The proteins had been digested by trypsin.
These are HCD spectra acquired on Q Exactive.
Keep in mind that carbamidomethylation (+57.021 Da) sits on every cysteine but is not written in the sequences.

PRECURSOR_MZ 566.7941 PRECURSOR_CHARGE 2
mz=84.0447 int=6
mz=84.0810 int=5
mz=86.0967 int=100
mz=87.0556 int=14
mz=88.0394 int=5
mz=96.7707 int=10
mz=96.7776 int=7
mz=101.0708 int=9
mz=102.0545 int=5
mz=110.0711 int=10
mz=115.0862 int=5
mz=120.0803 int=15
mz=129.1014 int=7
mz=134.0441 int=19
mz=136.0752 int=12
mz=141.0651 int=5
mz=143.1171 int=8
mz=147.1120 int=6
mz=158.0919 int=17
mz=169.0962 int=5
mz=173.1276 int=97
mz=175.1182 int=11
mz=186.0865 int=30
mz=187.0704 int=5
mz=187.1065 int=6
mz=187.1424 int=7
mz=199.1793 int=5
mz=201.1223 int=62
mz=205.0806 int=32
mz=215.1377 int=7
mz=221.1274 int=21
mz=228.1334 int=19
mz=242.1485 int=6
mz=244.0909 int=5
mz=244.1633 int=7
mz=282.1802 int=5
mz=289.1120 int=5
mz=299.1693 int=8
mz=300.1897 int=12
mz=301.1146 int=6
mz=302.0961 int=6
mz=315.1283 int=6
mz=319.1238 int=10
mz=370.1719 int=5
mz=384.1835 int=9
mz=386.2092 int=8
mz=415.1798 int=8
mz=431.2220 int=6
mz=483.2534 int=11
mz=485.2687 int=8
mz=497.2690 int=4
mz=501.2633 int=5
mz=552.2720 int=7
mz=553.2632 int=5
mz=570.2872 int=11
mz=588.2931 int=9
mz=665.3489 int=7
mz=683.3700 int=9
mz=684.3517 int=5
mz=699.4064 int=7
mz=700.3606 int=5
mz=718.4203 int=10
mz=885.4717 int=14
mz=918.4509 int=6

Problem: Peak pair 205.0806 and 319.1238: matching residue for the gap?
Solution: Measured gap 114.0432 versus residue mass 114.0429: a match to asparagine (N).

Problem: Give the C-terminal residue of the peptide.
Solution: The residue is aspartate (D).

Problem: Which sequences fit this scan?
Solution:
#1 SIVSNSIINAD: 0.99

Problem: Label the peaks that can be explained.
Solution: 86.10 -> Imm-L/I, 87.06 -> Imm-N, 88.04 -> Imm-D, 134.04 -> y1, 158.09 -> int NA-CO, 169.10 -> int VS-H2O, 173.13 -> a2, 186.09 -> int NA, 187.07 -> y2-H2O, 187.11 -> int VS, 201.12 -> b2, 205.08 -> y2, 228.13 -> int IN, 282.18 -> b3-H2O, 289.11 -> int SNS, 299.17 -> int INA, 300.19 -> b3, 301.11 -> y3-H2O, 302.10 -> y3-NH3, 319.12 -> y3, 415.18 -> y4-NH3, 483.25 -> b5-H2O, 501.26 -> b5, 570.29 -> b6-H2O, 588.29 -> b6, 683.37 -> b7-H2O, 684.35 -> b7-NH3